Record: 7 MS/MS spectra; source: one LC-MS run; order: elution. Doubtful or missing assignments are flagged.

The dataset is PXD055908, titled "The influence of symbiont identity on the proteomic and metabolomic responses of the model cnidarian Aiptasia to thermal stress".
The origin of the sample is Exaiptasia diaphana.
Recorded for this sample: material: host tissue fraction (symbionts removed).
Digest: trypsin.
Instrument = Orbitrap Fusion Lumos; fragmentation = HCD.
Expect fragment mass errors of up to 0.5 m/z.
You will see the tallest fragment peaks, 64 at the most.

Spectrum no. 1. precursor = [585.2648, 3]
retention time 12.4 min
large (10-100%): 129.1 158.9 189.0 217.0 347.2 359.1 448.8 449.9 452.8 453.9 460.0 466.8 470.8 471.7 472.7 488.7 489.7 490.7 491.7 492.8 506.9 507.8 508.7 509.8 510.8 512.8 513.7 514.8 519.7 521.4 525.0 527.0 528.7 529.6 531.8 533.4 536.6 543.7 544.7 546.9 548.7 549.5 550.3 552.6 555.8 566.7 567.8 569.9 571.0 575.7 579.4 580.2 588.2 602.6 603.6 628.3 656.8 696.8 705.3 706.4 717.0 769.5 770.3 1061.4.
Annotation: 359.1 -> y3, 588.2 -> y5, 1061.4 -> y10, 628.3 -> y11^2, 656.8 -> y12^2, 705.3 -> y13^2, 470.8 -> y13^3, 769.5 -> y14^2, 217.0 -> b2, 347.2 -> b6^2, 579.4 -> parent-H2O^3
Possible peptides:
#1 SEKPGH[Carbamidomethyl]GGDDEQTPSR	outside chance
#2 SEKPGHGGDDE[Carbamidomethyl]QTPSR	outside chance
#3 SEKPGHGGDD[Carbamidomethyl]EQTPSR	outside chance
#4 SEKPGHGGD[Carbamidomethyl]DEQTPSR	outside chance
Too few site-determining ions to place the modification firmly.
Precursor neutral mass: 1752.773 Da

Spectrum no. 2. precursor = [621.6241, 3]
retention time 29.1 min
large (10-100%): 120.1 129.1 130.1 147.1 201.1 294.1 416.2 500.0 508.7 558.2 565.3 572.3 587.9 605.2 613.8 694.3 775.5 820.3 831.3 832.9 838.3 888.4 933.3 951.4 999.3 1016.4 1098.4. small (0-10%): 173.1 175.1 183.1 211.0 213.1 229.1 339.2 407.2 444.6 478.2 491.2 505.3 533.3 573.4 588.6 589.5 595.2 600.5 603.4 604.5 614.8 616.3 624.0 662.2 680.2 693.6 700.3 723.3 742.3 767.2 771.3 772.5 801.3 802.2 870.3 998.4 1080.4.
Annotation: 175.1 -> y1, 572.3 -> y5, 700.3 -> y6, 771.3 -> y7, 870.3 -> y8, 998.4 -> y9, 500.0 -> y9^2, 694.3 -> y13^2, 775.5 -> y14^2, 832.9 -> y15^2, 772.5 -> y7 13C
Possible peptides:
#1 TPDYGESDQVAKPQGDR	secure
Explained intensity: 21% | Protein: LIM zinc-binding domain-containing protein (A0A913YTC3) | Organism: Exaiptasia diaphana | Precursor neutral mass: 1861.850 Da

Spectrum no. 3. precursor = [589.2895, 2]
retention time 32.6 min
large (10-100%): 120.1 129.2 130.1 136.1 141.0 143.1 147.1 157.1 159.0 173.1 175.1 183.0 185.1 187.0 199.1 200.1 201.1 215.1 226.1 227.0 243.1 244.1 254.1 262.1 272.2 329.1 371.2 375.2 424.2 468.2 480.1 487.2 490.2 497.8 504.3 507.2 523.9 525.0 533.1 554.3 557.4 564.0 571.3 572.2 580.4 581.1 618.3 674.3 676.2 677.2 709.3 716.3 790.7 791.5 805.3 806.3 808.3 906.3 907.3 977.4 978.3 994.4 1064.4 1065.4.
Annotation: 175.1 -> y1, 262.1 -> y2, 375.2 -> y3, 504.3 -> y4, 676.2 -> y5, 805.3 -> y6, 906.3 -> y7, 977.4 -> y8, 1064.4 -> y9, 201.1 -> b2, 272.2 -> b3, 674.3 -> b6, 157.1 -> y1-H2O, 487.2 -> y4-NH3, 183.0 -> b2-H2O, 254.1 -> b3-H2O, 173.1 -> a2, 244.1 -> a3, 580.4 -> parent-H2O^2, 677.2 -> y5 13C, 806.3 -> y6 13C, 907.3 -> y7 13C, 978.3 -> y8 13C, 1065.4 -> y9 13C
Possible peptides:
#1 LSATED[Carbamidomethyl]ELSR	favoured
Precursor neutral mass: 1176.564 Da

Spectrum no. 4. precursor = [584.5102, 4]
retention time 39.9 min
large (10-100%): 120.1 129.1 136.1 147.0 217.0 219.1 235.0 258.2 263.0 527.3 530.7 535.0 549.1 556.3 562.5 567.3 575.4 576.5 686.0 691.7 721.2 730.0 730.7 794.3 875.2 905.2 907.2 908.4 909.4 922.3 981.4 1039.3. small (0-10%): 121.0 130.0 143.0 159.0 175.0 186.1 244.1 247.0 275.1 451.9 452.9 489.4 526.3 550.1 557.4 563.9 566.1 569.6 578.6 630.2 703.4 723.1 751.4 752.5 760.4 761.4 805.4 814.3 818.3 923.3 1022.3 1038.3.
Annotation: -
Possible peptides: none found
Precursor neutral mass: 2334.012 Da

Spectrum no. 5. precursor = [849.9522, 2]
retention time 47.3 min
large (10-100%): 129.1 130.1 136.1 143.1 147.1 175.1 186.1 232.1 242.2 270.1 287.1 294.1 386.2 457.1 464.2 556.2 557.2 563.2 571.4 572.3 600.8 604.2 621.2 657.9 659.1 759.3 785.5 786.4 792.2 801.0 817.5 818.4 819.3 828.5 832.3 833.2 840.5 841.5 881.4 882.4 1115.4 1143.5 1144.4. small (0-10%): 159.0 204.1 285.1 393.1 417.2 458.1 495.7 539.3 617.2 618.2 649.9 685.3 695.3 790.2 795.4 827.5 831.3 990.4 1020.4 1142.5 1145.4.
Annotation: 175.1 -> y1, 232.1 -> y2, 556.2 -> y5, 685.3 -> y6, 881.4 -> y8, 600.8 -> y10^2, 657.9 -> y11^2, 270.1 -> b2, 1143.5 -> b9, 539.3 -> y5-NH3, 1020.4 -> y9-NH3, 143.1 -> a1, 242.2 -> a2, 136.1 -> imm(Y), 882.4 -> y8 13C, 1144.4 -> b9 13C
Possible peptides:
#1 [Carbamidomethyl]-LVDNYRPVEPLNGR	uncertain
Precursor neutral mass: 1697.890 Da

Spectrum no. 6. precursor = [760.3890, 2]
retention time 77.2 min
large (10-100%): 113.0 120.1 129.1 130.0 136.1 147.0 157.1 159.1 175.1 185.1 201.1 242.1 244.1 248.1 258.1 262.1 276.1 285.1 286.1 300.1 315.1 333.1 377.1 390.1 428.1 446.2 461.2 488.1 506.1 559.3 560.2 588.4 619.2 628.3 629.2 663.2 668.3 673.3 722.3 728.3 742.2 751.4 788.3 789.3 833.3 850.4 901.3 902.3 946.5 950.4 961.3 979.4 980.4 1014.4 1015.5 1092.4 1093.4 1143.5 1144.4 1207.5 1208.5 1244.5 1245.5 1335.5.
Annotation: 147.0 -> y1, 262.1 -> y2, 390.1 -> y3, 461.2 -> y4, 560.2 -> y5, 673.3 -> y6, 788.3 -> y7, 901.3 -> y8, 1014.4 -> y9, 1143.5 -> y10, 1244.5 -> y11, 276.1 -> b2, 377.1 -> b3, 506.1 -> b4, 619.2 -> b5, 488.1 -> b4-H2O, 248.1 -> a2, 751.4 -> parent-H2O^2, 789.3 -> y7 13C, 902.3 -> y8 13C, 1015.5 -> y9 13C, 1144.4 -> y10 13C, 1245.5 -> y11 13C
Possible peptides:
#1 [Carbamidomethyl]-M[Oxidation]ATELLDLVAQDK	favoured
Precursor neutral mass: 1518.763 Da

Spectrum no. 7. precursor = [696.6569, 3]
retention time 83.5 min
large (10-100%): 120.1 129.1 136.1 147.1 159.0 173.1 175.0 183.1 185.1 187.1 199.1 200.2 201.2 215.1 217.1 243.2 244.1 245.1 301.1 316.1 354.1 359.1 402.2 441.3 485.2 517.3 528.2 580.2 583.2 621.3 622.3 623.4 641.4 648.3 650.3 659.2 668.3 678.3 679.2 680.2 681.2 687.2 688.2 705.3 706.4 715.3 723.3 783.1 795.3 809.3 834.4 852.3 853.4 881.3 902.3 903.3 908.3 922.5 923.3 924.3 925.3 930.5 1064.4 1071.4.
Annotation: 175.0 -> y1, 402.2 -> y4, 517.3 -> y5, 680.2 -> y6, 809.3 -> y7, 924.3 -> y8, 1071.4 -> y9, 715.3 -> y12^2, 201.2 -> b2, 659.2 -> b6, 583.2 -> b10^2, 705.3 -> b12^2, 908.3 -> b16^2, 183.1 -> b2-H2O, 528.2 -> b5-H2O, 173.1 -> a2, 120.1 -> imm(F), 136.1 -> imm(Y), 681.2 -> y6 13C, 925.3 -> y8 13C
Possible peptides:
#1 TVESELPFNFDEYDGAVR	secure
Explained intensity: 37% | Protein: Uncharacterized protein (A0A913XQA7) | Organism: Exaiptasia diaphana | Precursor neutral mass: 2086.949 Da